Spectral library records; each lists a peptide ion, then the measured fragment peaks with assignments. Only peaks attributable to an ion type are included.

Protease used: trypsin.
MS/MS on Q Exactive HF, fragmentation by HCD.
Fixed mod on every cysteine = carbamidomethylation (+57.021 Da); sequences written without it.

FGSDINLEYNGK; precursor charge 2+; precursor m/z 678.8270
120.081 999 F immonium
129.102 305 y1-H2O
130.086 74 y1-NH3
136.075 164 Y immonium
145.060 59 internal GS
177.102 255 a2
187.105 47 y2-NH3
200.139 95 internal IN-CO
201.123 130 internal DI-CO
204.134 143 y2
205.097 473 b2
228.135 223 internal IN
229.119 61 internal DI
242.077 76 internal GSD-H2O
243.133 52 internal LE
260.087 84 internal GSD
274.120 53 b3-H2O
292.129 102 b3
301.150 97 y3-NH3
318.178 267 y3
357.176 99 internal NLE
389.148 162 b4-H2O
407.154 301 b4
464.217 112 y4-NH3
481.240 445 y4
492.246 151 a5
520.243 67 b5
592.269 74 y5-H2O
593.257 55 y5-NH3
610.283 445 y5
723.367 299 y6
820.391 170 y7-NH3
837.410 664 y7
950.498 182 y8
1065.517 136 y9
1152.559 125 y10
1209.579 260 y11
P(correct): 0.99

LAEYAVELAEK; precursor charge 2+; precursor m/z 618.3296
129.102 218 y1-H2O
136.075 291 Y immonium
147.113 146 y1
157.134 892 a2
185.128 999 b2
201.086 257 internal AE
314.170 431 b3
347.195 256 y3
364.148 203 internal AEY
460.275 381 y4
589.315 386 y5
688.389 274 y6
759.424 745 y7
922.493 396 y8
1051.542 247 y9
1122.567 367 y10
P(correct): 0.99